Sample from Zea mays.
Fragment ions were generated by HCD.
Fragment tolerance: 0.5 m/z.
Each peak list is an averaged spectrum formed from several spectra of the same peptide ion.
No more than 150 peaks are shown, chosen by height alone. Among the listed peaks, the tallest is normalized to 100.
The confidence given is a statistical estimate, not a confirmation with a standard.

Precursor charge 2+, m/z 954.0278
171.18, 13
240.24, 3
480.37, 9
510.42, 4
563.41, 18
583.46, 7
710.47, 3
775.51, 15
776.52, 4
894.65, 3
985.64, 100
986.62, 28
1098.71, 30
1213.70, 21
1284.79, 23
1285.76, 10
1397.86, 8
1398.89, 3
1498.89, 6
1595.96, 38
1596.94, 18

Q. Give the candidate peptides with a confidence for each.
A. TPIPTLADIPLPDSSLTR [firm, 99%]

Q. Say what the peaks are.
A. y5 = 563.41 | y7 = 775.51 | y9 = 985.64 | y10 = 1098.71 | y11 = 1213.70 | y12 = 1284.79 | y13 = 1397.86 | y14 = 1498.89 | y15 = 1595.96 | b5 = 510.42 | a2 = 171.18 | y7+i = 776.52 | y9+i = 986.62 | y12+i = 1285.76 | y13+i = 1398.89 | y15+i = 1596.94

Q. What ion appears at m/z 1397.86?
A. At m/z 1397.86 the ion is y13, which denotes the last 13 residues (LADIPLPDSSLTR), charge 1+.

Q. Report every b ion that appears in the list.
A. b5.

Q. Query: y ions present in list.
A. y5, y7, y9, y10, y11, y12, y13, y14 and y15.

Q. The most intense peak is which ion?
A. The signal at m/z 985.64 corresponds to y9, namely the last 9 residues (PLPDSSLTR), charge 1+.